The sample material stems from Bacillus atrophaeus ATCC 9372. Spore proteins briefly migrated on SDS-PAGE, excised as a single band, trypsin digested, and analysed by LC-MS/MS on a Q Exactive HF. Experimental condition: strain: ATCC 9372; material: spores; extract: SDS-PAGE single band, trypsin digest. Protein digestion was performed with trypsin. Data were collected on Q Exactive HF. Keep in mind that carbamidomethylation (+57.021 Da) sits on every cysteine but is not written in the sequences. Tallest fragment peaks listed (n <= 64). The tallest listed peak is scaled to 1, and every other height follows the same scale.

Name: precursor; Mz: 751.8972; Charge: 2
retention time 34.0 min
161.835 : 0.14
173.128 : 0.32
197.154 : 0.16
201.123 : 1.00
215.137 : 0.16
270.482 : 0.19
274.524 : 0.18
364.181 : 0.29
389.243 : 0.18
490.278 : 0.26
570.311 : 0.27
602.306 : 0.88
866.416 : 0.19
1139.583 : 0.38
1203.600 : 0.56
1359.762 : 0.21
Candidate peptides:
- SLVPEKM[Oxidation]EAQVQK | tentative
Peak identities: 201.123: b2, 602.306: y10²⁺, 1203.600: y10, 173.128: a2, 570.311: y10-CH4SO²⁺